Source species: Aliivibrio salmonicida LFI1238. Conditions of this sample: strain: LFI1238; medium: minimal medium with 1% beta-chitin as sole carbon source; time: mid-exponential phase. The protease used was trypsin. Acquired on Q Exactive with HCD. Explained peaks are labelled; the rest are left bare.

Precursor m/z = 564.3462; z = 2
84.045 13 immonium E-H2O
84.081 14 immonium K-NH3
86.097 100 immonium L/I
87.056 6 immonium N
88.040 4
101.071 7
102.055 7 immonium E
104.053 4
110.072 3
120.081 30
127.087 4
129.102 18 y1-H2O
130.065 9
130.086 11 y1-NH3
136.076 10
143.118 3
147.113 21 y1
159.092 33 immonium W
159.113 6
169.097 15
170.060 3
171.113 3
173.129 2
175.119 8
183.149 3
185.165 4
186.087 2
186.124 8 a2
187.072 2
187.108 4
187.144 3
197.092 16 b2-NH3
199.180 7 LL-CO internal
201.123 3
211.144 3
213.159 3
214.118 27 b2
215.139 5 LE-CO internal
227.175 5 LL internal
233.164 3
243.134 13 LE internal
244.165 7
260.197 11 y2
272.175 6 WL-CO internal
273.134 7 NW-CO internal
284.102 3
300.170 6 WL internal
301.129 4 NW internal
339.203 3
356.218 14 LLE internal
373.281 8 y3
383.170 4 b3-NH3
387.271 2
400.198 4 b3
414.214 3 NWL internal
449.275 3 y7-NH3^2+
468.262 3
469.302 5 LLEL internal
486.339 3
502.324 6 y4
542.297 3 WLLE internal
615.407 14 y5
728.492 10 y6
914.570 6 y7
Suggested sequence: VNWLLELLK
Confidence: 99%
Chemical formula: C55H90N12O13
Explained intensity: 72%
Backbone bonds with an ion: 7 of 8
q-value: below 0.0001
Source protein: RNA polymerase-associated protein RapA (rapA, B6EPV7)
Position in protein: 493-501
Observed mass: 1126.678 Da